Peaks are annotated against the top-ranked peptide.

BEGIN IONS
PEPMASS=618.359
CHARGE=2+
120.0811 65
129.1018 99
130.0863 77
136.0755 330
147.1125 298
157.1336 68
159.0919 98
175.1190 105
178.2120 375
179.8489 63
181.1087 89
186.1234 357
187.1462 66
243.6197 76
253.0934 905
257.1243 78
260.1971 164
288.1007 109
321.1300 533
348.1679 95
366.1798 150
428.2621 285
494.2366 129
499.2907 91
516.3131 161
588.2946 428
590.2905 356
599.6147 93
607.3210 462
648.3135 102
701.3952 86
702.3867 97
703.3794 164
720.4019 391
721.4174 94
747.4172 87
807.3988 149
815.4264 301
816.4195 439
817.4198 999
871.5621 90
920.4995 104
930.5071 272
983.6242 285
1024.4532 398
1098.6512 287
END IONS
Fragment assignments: 147.1125 -> y1, 260.1971 -> y2, 516.3131 -> y4, 983.6242 -> y8, 1098.6512 -> y9, 253.0934 -> b2, 366.1798 -> b3, 494.2366 -> b4, 607.3210 -> b5, 720.4019 -> b6, 129.1018 -> y1-H2O, 130.0863 -> y1-NH3, 499.2907 -> y4-NH3, 348.1679 -> b3-H2O, 590.2905 -> b5-NH3, 702.3867 -> b6-H2O, 703.3794 -> b6-NH3
Possible peptides:
1. HDLQLIQQLK (0.99)
Molecular formula: C55H94N16O16; Explained intensity: 40%; Species: Trichoplusia ni; Measured neutral mass: 1234.703 Da; Stretches of unproven order: none

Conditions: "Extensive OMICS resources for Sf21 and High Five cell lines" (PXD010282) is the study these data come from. The study covers Spodoptera frugiperda and Trichoplusia ni. The enzyme used for digestion was trypsin. Fragments with a clear isotope pattern were recalculated as singly charged ions.